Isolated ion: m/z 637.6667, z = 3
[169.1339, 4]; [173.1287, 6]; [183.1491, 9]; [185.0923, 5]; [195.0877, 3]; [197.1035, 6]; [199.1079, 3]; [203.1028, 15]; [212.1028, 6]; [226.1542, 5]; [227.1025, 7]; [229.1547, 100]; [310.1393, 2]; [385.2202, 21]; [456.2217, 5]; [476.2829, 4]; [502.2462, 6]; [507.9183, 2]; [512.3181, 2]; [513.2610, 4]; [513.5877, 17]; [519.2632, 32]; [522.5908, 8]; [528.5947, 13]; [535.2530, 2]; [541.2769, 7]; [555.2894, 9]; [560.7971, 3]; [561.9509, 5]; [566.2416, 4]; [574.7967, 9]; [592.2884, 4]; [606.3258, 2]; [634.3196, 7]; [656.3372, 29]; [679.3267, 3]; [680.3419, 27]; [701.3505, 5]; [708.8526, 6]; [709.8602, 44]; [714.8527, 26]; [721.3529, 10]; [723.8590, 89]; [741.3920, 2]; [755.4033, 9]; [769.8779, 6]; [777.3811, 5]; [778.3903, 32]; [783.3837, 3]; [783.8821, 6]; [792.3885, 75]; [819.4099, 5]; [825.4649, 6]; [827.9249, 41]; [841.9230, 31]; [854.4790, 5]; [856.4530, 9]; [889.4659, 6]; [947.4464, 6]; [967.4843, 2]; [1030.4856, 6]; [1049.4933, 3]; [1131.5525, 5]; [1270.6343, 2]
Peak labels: 229.15 y2, 723.86 b13++, 792.39 b14++, 841.92 b15++, 680.34 b12++, 714.85 b13-H2O++, 385.22 b3, 574.80 b10++, 212.10 int(PN), 783.88 b14-NH3++, 1131.55 b10-NH3, 783.38 b14-H2O++
Assignment: RLDSQYRASAPNSHVPL - 90%
PTMs: none; Monoisotopic mass: 1909.9759 Da; Precursor mass error: +1.3 ppm; Backbone bonds with an ion: 6 of 16; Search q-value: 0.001; Organism: Mus musculus; Neutral mass: 1909.978 Da

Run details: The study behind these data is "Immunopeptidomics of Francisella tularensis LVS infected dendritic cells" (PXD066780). Prep note: protease digestion skipped. These spectra were measured on Q Exactive.